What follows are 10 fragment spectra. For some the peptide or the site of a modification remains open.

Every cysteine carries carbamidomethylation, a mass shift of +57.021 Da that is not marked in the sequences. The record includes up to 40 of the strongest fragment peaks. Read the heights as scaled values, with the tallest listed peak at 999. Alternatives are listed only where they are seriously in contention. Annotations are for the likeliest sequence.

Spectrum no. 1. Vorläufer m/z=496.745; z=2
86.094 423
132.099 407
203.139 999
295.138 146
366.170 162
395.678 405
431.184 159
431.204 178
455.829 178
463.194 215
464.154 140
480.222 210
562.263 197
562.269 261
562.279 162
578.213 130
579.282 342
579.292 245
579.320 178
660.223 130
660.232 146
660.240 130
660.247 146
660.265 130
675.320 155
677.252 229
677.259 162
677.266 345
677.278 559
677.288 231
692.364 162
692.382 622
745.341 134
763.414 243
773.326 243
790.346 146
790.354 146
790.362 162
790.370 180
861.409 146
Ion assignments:
- 203.139: y2 +AL
- 464.154: b5
- 677.266: b7 +NV
- 790.346: b8 +I
- 295.138: b4-98
- 366.170: b5-98
- 480.222: b6-98
- 579.292: b7-98
- 660.240: b7-17
- 692.364: b8-98
- 773.326: b8-17
- 763.414: b9-98
- 86.094: imm L/I
Match: GPS(ph)AANVIAL (near certain)
Molecular formula: C40H70N11O16P

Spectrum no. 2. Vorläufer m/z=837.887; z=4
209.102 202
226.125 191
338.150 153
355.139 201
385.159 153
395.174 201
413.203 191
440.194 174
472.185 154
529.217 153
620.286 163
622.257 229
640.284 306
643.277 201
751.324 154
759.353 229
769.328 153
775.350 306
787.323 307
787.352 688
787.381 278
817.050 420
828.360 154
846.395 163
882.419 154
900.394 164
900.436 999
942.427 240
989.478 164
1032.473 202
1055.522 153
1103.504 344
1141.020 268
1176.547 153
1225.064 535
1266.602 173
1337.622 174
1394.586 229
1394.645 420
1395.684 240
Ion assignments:
- 775.350: y7
- 846.395: y8 +A
- 1032.473: y9 +W
- 1103.504: y10 +A
- 1337.622: y12 +AY
- 1394.645: y13 +G
- 989.478: y19^2
- 1141.020: y22^2 +GMD
- 1176.547: y23^2 +A
- 1225.064: y24^2 +P
- 817.050: y24^3
- 209.102: b2 +AH
- 338.150: b3 +E
- 395.174: b4 +G
- 640.284: b7 +STG
- 787.352: b8 +F
- 900.436: b9 +I
- 620.286: y6-18
- 828.360: y8-18
- 622.257: b7-18
- 769.328: b8-18
- 882.419: b9-18
- 759.353: a8
- 529.217: int PAGMDG
Match: AHEGSTGFIPAGMDGNAEVIGAYAWAHEMSSGK (very likely)
Molecular formula: C145H214N40O48S2

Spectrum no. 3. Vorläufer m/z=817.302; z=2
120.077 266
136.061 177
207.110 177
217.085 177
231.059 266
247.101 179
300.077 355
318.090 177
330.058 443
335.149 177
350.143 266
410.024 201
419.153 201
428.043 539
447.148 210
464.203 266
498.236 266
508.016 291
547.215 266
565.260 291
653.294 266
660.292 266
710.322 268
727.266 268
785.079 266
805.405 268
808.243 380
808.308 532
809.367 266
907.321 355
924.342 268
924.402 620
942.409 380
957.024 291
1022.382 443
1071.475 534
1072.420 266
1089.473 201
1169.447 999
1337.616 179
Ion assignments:
- 335.149: y2 +CR
- 907.321: y6
- 1022.382: y7 +D
- 1169.447: y8 +F
- 231.059: b2 +DD
- 318.090: b3 +S
- 727.266: b6 +FFD
- 809.367: y6-98
- 924.402: y7-98
- 1071.475: y8-98
- 653.294: y10-98^2
- 447.148: b4-18
- 1072.420: b9-98
- 808.308: p-18^2
Match: DDSFFDVYT(ph)ECR (toss-up); else DDSFFDVY(ph)TECR (long shot)
These differ only in where the modification sits.

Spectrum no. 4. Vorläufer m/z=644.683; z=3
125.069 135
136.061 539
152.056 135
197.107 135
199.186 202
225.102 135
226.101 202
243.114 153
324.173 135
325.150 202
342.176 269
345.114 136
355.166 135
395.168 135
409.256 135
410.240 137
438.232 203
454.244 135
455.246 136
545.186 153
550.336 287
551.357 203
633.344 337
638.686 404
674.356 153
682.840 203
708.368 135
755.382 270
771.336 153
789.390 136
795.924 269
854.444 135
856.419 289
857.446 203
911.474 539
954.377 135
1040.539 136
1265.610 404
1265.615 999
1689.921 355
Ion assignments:
- 755.382: y7
- 854.444: y8 +V
- 911.474: y9 +G
- 1265.615: y12 +PQE
- 682.840: y13^2 +V
- 795.924: y15^2 +LL
- 1689.921: y16 +V
- 243.114: b2 +QN
- 342.176: b3 +V
- 225.102: b2-18
- 325.150: b3-17
- 438.232: b4-17
- 550.336: b5-18
- 638.686: p-18^3
Match: QNVLLVPQEGVTHNAQGK (very likely)
Molecular formula: C83H138N26O27

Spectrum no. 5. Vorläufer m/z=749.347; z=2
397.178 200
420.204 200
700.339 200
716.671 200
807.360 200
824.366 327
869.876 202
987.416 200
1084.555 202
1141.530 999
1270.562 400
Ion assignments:
- 420.204: y4
- 824.366: y7 +QFE
- 1141.530: y10 +GPY
- 1270.562: y11 +E
- 807.360: y7-17
- 397.178: b4-17
Match: INEGPYQFESEGK (very likely)
Molecular formula: C66H96N16O24

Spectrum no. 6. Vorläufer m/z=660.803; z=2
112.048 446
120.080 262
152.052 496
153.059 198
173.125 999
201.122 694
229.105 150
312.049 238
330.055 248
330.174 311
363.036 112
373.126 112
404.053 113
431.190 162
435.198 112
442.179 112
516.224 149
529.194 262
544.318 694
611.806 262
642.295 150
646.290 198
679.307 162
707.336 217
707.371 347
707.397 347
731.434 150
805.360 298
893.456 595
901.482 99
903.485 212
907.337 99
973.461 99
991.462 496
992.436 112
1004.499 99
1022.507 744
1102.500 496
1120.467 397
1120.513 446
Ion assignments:
- 529.194: y4
- 642.295: y5 +L
- 805.360: y6 +Y
- 1120.467: y8 +EW
- 201.122: b2 +TV
- 679.307: b5 +EWY
- 544.318: y5-98
- 707.371: y6-98
- 893.456: y7-98
- 1022.507: y8-98
- 173.125: a2
- 611.806: p-98^2
Match: TVEWYLSNT(ph)K (very likely); else TVEWYLS(ph)NTK (long shot)
These differ only in where the modification sits.
Molecular formula: C57H86N13O21P

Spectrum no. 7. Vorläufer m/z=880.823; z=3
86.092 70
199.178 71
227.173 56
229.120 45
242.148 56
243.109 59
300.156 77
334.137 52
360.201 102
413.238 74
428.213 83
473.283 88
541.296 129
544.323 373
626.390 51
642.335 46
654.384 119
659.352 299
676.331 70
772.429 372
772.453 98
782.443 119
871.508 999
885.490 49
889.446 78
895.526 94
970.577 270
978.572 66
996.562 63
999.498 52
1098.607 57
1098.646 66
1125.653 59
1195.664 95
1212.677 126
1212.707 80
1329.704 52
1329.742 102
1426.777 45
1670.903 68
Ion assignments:
- 360.201: y3 +NAR
- 473.283: y4 +L
- 544.323: y5 +A
- 659.352: y6 +D
- 772.429: y7 +L
- 871.508: y8 +V
- 970.577: y9 +V
- 1098.646: y10 +Q
- 1212.677: y11 +N
- 1426.777: y13 +DV
- 227.173: b2 +LL
- 413.238: b4 +AD
- 541.296: b6 +AG
- 654.384: b7 +I
- 782.443: b8 +Q
- 895.526: b9 +L
- 996.562: b10 +T
- 1329.704: b13 +FAD
- 1670.903: b16 +VNQ
- 1195.664: y11-17
- 978.572: b10-18
- 199.178: a2
- 626.390: a7
- 229.120: int LD
- 242.148: int IQ
- 243.109: int NQ
- 300.156: int LAD
Match: LLADAGIQLTFADVNQVVLDALNAR (near certain)
Molecular formula: C117H194N32O37

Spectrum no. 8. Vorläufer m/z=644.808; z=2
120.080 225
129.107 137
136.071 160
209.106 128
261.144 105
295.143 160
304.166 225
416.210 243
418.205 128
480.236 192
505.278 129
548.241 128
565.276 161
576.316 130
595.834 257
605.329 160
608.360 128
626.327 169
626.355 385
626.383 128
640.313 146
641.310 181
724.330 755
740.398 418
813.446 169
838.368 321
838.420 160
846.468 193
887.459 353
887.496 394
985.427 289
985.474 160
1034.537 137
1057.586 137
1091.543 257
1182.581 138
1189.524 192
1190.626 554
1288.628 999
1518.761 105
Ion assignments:
- 724.330: y6
- 838.368: y7 +N
- 985.427: y8 +F
- 1189.524: y10 +GF
- 304.166: b3 +VGF
- 565.276: b5 +FN
- 846.468: b8 +PIA
- 416.210: y4-98
- 626.355: y6-98
- 740.398: y7-98
- 887.459: y8-98
- 1034.537: y9-98
- 1091.543: y10-98
- 548.241: b5-17
- 295.143: int FF
- 120.080: imm F
Match: VGFFNPIAS(ph)EK (near certain)
Molecular formula: C57H86N13O19P

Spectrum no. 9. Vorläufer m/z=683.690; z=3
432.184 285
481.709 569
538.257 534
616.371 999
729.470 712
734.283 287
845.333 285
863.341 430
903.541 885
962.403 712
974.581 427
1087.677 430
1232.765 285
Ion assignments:
- 616.371: y5
- 729.470: y6 +L
- 903.541: y8 +SS
- 974.581: y9 +A
- 863.341: b8
- 962.403: b9 +V
- 845.333: b8-18
Match: DM(ox)ATGEIEVLASSLTIINR (very likely)
Molecular formula: C86H149N23O32S

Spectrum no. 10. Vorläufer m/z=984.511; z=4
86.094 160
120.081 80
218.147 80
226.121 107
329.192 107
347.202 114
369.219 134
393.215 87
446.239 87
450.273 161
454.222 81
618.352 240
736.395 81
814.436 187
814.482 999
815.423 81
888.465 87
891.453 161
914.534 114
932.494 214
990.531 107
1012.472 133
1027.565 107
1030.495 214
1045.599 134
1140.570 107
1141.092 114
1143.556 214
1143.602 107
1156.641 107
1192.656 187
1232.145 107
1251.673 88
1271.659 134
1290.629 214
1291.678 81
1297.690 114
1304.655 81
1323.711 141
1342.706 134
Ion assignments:
- 218.147: y2 +AK
- 347.202: y3 +E
- 618.352: y6 +ATV
- 814.482: y8 +PV
- 1027.565: y10 +NV
- 1156.641: y11 +E
- 1271.659: y12 +D
- 1342.706: y13 +A
- 1030.495: b11
- 1143.556: b12 +I
- 1290.629: b13 +F
- 1140.570: b24^2
- 932.494: b11-98
- 1012.472: b11-18
- 1045.599: b12-98
- 1192.656: b13-98
- 1323.711: b28-18^2
- 226.121: int PAG
- 369.219: int PVAT
- 86.094: imm L/I
- 120.081: imm F
Match: AIAHLGGS(ph)ATAIFPAGGATGEHLVSLLADENVPVATVEAK (likely); else AIAHLGGSAT(ph)AIFPAGGATGEHLVSLLADENVPVATVEAK (long shot)
These differ only in where the modification sits.

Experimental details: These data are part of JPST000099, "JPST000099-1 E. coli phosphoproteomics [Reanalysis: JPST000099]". In terms of species, the sample is from Escherichia coli. Protease: trypsin. The data come from TripleTOF 5600.